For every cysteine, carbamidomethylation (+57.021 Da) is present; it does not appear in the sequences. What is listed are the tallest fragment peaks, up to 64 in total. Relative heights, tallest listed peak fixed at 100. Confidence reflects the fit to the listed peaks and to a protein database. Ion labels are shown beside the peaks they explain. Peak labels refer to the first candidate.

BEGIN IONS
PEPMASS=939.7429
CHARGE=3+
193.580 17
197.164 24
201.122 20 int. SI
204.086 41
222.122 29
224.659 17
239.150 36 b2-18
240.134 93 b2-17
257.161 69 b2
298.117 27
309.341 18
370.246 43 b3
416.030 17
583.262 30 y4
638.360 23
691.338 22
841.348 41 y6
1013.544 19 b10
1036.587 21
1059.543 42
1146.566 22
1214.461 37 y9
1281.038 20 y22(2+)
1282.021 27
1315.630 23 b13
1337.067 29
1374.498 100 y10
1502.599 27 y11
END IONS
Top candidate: KQLGAGSIEECAAKCEEDEEFTCR, fairly high
Modified residues: only the fixed ones | Elemental formula: C113H181N33O45S3 | Theoretical neutral mass: 2816.2051 Da | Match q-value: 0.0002 | Protein match: Plasminogen (PLG, P00747) | Precursor neutral mass: 2816.207 Da

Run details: Taxon: Homo sapiens. The sample: material: cerebrospinal fluid. Protein digestion was performed with trypsin. What were the spectra measured on? Q Exactive. Charge deconvolution was applied to those fragments whose charge was readable.